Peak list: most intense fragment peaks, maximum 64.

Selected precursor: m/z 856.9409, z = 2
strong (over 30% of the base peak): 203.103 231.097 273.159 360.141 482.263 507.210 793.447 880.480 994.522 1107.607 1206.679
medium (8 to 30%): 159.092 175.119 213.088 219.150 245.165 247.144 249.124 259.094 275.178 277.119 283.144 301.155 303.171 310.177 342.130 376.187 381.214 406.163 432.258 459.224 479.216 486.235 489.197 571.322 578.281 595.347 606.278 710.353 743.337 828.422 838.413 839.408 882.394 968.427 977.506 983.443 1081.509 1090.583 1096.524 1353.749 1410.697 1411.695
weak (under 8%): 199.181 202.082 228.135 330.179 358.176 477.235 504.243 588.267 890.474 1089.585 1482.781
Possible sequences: {"TEEFVLNSPTLTAYK": "near certain"}
Modified residues: none
Molecular formula: C78H121N17O26
Monoisotopic mass: 1711.8669 Da
Precursor mass error: +0.2 ppm
Cleavages seen: 11 of 14
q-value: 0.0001
From protein: Acyl-coenzyme A oxidase (101744530, A0A8R2AS21)
Position in protein: 172-186
Species: Bombyx mori
Order not fixed by the main ion series: T1-E2, P9-T10, Y14-K15
Fragment annotation:
202.082: internal-NS
203.103: a2
213.088: b2-H2O
219.150: internal-FV-CO
228.135: internal-LN
231.097: b2
247.144: internal-FV
249.124: internal-EF-CO
259.094: internal-EE
277.119: internal-EF
310.177: y2
342.130: b3-H2O
358.176: internal-EFV-H2O
360.141: b3
376.187: internal-EFV
381.214: y3
406.163: internal-EEF
479.216: a4
482.263: y4
489.197: b4-H2O
507.210: b4
578.281: a5
588.267: b5-H2O
595.347: y5
606.278: b5
793.447: y7
880.480: y8
994.522: y9
1090.583: y10-NH3
1107.607: y10
1206.679: y11
1353.749: y12
1482.781: y13

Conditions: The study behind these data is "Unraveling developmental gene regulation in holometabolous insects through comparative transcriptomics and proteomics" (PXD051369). The origin of the sample is Bombyx mori. Digestion was done with trypsin. How were the spectra acquired? On Orbitrap Exploris 480, using HCD.